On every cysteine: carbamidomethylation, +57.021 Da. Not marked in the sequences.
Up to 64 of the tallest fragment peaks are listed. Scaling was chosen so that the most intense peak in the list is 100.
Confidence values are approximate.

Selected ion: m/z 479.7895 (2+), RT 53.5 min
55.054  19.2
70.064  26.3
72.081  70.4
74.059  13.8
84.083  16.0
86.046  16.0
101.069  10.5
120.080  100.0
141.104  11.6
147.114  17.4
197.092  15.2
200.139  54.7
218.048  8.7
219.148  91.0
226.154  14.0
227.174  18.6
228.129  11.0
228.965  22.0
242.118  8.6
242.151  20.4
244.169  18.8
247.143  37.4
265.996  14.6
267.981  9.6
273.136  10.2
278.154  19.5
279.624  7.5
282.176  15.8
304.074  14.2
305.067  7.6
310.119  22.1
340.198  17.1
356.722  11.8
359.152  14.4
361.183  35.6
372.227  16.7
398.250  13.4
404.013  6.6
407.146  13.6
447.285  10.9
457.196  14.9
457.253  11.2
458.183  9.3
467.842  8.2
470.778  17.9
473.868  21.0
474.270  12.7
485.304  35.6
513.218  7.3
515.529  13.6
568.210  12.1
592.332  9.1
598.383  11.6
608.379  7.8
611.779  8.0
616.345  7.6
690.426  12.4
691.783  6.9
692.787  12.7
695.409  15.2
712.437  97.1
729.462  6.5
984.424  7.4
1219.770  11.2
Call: FVNIIQPK
How sure: secure, 99%
Also possible: none
Chemical formula: C46H75N11O11; Explained intensity: 54%; Bonds covered: 6 of 7; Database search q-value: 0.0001; Species: Haloferax mediterranei
Identified fragments: imm. P = 70.064, imm. V = 72.081, imm. F = 120.080, y1 = 147.114, a2 = 219.148, y2-H2O = 226.154, internal-II = 227.174, internal-IQ = 242.151, y2 = 244.169, b2 = 247.143, y6++ = 356.722, b3 = 361.183, y3 = 372.227, b4-NH3 = 457.253, prec-H2O++ = 470.778, b4 = 474.270, y4 = 485.304, y5 = 598.383, y6-NH3 = 695.409, y6 = 712.437

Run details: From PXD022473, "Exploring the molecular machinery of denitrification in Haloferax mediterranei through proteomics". Sample origin: Haloferax mediterranei ATCC 33500. Experimental condition: strain: R-4 (ATCC 33500); material: membrane fraction (detergent micelles); genotype: wild type; treatment: anaerobic with 50 mM nitrate (denitrifying); time: 6 days anaerobic incubation; medium: 20% salt water with 0.5% yeast extract; extract: Triton X-100 solubilised membrane proteins; method: reversed-phase peptide LC, positive ESI QTOF, Auto MS/MS. The peptides come from proteins digested with trypsin. The fragmentation method was CID.